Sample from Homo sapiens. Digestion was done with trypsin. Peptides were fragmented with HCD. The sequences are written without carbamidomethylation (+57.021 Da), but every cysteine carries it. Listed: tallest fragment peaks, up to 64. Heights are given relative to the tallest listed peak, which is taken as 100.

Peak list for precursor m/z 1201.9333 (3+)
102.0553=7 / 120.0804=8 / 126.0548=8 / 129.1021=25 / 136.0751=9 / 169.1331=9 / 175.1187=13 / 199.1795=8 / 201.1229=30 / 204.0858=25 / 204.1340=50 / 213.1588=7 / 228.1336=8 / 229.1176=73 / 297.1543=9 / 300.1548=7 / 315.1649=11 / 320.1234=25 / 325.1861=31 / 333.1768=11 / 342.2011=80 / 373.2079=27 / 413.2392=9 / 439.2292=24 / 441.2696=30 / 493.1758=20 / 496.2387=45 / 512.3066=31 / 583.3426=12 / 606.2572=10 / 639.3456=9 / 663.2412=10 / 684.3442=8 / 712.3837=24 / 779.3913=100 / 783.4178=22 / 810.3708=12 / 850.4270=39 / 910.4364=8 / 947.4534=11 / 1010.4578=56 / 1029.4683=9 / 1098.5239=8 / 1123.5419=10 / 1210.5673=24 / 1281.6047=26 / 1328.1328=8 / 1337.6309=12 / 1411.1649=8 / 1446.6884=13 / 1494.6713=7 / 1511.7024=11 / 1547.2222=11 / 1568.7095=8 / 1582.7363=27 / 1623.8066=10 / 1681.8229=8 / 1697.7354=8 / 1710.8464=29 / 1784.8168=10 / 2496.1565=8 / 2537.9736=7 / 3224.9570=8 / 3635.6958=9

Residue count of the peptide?
The peptide has 34 residues.

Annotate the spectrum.
y(2) +GK 204.1340 | y(3) +E 333.1768 | y(4) +Y 496.2387 | y(7) +PSV 779.3913 | y(8) +A 850.4270 | y(9) +C 1010.4578 | y(10) +L 1123.5419 | y(11) +S 1210.5673 | y(12) +A 1281.6047 | y(14) +TE 1511.7024 | y(15) +G 1568.7095 | y(18)²⁺ +PVQ(+0.98) 947.4534 | y(25)²⁺ 1337.6309 | y(26)²⁺ +F 1411.1649 | y(27)²⁺ +A 1446.6884 | b(2) +DL 229.1176 | b(3) +L 342.2011 | b(4) +V 441.2696 | b(5) +A 512.3066 | b(6) +A 583.3426 | b(7) +E 712.3837 | b(8) +A 783.4178 | b(16) 1710.8464 | y(1)-H2O 129.1021 | y(3)-H2O 315.1649 | y(14)-NH3 1494.6713 | a(2) 201.1229 | int LV 213.1588 | int LN 228.1336 | imm. E 102.0553 | imm. F 120.0804 | imm. Y 136.0751

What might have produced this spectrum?
DLLVAAEAFSELNHLSPVQ(+0.98)GTEASLCAPSVYEGK
Estimated probability: 0.90
Could also be: none found

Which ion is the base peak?
m/z: 779.3913 | Ion: y(7) | Description: the last 7 residues (PSVYEGK), charge 1+